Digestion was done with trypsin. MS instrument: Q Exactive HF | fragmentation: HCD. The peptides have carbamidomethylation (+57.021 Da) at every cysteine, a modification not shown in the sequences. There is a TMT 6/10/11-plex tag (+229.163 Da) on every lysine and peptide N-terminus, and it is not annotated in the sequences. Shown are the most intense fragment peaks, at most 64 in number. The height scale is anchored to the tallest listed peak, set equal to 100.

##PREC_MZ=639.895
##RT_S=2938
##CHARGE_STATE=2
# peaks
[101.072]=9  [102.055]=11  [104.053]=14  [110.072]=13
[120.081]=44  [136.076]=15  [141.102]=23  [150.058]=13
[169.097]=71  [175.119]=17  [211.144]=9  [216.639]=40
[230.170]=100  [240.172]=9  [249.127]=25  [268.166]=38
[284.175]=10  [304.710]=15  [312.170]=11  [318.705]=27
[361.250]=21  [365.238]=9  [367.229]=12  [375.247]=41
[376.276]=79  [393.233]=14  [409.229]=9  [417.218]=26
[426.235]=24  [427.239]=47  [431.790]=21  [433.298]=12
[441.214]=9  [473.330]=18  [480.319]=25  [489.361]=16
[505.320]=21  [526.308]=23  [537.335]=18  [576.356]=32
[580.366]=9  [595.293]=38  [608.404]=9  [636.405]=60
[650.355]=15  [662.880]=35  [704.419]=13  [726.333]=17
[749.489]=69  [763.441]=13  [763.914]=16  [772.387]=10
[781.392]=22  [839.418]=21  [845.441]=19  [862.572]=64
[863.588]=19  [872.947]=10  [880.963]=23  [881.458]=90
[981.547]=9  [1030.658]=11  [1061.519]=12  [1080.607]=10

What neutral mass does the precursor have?
Result 1277.775 Da; calc: (m/z − 1.00728) × 2.

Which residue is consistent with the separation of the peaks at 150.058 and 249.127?
The match is valine (V): gap 99.069, residue mass 99.068.

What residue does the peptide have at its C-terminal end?
Methionine, written M.

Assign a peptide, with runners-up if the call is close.
* HLGVILPAVM, 99%

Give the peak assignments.
m/z 104.053: immonium M
m/z 110.072: immonium H
m/z 150.058: y1
m/z 230.170: whole tag
m/z 249.127: y2
m/z 268.166: int(PAV)
m/z 367.229: b1
m/z 375.247: b5++
m/z 417.218: y4
m/z 431.790: b6++
m/z 480.319: b2
m/z 537.335: b3
m/z 608.404: a4
m/z 636.405: b4
m/z 749.489: b5
m/z 862.572: b6
m/z 1030.658: b8

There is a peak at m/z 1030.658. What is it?
m/z 1030.658 represents b8, namely the first 8 residues (HLGVILPA), charge 1+.

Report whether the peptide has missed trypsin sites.
Missed cleavages: none.

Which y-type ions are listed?
y1, y2 and y4.

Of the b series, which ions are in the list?
b1, b2, b3, b4, b5, b6 and b8.